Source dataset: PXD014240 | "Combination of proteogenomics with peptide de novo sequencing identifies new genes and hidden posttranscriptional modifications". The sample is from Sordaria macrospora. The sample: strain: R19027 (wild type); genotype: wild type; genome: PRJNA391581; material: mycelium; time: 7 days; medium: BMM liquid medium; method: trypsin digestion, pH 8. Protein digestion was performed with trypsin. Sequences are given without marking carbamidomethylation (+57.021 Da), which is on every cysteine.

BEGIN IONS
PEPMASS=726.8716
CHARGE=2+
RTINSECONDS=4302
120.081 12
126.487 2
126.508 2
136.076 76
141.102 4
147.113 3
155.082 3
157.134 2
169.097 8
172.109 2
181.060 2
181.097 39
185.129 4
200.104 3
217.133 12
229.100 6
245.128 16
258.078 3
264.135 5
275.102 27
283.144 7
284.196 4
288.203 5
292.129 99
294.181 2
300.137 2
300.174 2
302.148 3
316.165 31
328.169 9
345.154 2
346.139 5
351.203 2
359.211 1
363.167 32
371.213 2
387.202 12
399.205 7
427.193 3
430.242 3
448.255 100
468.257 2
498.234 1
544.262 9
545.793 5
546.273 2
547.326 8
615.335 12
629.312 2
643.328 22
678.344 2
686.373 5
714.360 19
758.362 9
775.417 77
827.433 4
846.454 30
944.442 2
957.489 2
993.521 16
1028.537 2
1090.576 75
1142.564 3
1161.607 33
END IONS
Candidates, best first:
#1 YQAPFAPMVPGFK (confidence 99%)
Elemental formula: C71H101N15O16S
Intensity explained: 84%
Bond coverage: 10 of 12
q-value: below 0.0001
Protein: acetylornithine transaminase (SMACR_04149, A0A8S8ZNZ3)
Taxon: Sordaria macrospora
Fragment assignments: y1 147.113 | y2 294.181 | y3 351.203 | y4 448.255 | y5 547.326 | y7 775.417 | y8 846.454 | y9 993.521 | y10 1090.576 | y10^2+ 545.793 | y11 1161.607 | b2 292.129 | b3 363.167 | y4-H2O 430.242 | b2-NH3 275.102 | b3-H2O 345.154 | b3-NH3 346.139 | a2 264.135 | int. AP-CO 141.102 | int. PG 155.082 | int. AP 169.097 | int. QA-CO 172.109 | int. QA 200.104 | int. PF-CO 217.133 | int. PM 229.100 | int. PF 245.128 | int. APM 300.137 | int. PGF 302.148 | int. APF 316.165 | int. PMV 328.169 | int. APFA 387.202 | int. APMV 399.205 | int. PFAPM 544.262 | int. PMVPGF 629.312 | int. PFAPMV 643.328 | F immonium 120.081 | Y immonium 136.076